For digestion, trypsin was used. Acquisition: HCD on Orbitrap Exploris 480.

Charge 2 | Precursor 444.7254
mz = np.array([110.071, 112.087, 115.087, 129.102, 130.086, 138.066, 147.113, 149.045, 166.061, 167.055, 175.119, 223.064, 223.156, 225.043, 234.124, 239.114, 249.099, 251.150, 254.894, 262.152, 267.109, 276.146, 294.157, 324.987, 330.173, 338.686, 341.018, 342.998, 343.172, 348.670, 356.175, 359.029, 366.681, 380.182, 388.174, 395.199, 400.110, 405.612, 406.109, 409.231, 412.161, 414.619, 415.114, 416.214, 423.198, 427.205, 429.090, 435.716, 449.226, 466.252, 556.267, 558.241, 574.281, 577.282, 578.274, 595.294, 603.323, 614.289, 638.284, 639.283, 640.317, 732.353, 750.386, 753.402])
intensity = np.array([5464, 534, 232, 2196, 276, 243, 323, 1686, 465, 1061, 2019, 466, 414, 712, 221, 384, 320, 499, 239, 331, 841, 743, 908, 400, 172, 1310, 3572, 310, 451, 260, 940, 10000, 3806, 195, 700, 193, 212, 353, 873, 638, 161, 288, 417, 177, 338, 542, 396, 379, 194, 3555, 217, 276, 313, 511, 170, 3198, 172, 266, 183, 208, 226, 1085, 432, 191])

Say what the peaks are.
175.12 y1 +R
409.23 y3 +PH
466.25 y4 +G
595.29 y5 +E
732.35 y6 +H
366.68 y6++
416.21 y7++ +V
294.16 b3 +GVH
423.20 b4 +E
449.23 y4-NH3
578.27 y5-NH3
276.15 b3-H2O
129.10 a2
435.72 parent-H2O++
239.11 internal HE-CO
249.10 internal HE-H2O
267.11 internal HE
110.07 Imm-H
112.09 Imm-R-NH3

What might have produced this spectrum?
GVHEGPHR
Certainty: 0.99
Also possible: n/a

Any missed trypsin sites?
The peptide contains none.

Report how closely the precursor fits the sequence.
The deviation from the calculated m/z of 444.7254 is +0.1 ppm.